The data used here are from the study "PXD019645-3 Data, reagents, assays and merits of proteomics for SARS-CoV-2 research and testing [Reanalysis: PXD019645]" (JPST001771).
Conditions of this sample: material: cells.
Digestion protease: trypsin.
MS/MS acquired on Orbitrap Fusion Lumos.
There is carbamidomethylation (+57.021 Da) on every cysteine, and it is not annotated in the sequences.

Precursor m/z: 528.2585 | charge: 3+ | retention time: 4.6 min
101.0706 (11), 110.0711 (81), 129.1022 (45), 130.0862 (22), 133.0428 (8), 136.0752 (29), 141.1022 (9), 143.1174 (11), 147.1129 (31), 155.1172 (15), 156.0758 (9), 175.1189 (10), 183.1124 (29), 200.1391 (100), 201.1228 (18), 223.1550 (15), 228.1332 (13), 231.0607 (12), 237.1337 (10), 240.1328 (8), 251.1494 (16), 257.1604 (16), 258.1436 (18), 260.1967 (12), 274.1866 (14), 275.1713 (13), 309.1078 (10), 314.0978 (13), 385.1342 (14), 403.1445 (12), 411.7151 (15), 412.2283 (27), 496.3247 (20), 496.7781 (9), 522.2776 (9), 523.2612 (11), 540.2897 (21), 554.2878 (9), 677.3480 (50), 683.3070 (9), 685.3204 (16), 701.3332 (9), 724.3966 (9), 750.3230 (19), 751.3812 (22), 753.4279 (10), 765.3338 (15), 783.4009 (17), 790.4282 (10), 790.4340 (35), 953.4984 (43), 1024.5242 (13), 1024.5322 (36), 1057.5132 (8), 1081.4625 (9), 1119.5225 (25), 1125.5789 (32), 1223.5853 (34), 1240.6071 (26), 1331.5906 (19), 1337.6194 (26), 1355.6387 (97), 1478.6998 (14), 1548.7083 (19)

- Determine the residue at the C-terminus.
  That is lysine (K).

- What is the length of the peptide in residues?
  It has 13 residues.

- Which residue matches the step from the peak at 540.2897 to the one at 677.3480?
  gap=137.0583; residue=histidine (H); residue mass=137.0589

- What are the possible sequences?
  NLDDTAYLHQHQK, high

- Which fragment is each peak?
  Imm-Q at 101.0706, Imm-H at 110.0711, y1-H2O at 129.1022, y1-NH3 at 130.0862, Imm-Y at 136.0752, y1 at 147.1129, a2 at 200.1391, internal-LH-CO at 223.1550, b2 at 228.1332, internal-DD at 231.0607, internal-LH at 251.1494, y2-H2O at 257.1604, y2-NH3 at 258.1436, y2 at 275.1713, internal-DDTA at 403.1445, y3 at 412.2283, y4-H2O at 522.2776, y4-NH3 at 523.2612, y4 at 540.2897, y9-H2O++ at 554.2878, y5 at 677.3480, y6 at 790.4340, y7 at 953.4984, y8 at 1024.5322, y9 at 1125.5789, y10-NH3 at 1223.5853, y10 at 1240.6071, y11-H2O at 1337.6194, y11 at 1355.6387

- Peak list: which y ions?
  y1, y2, y3, y4, y5, y6, y7, y8, y9, y10 and y11.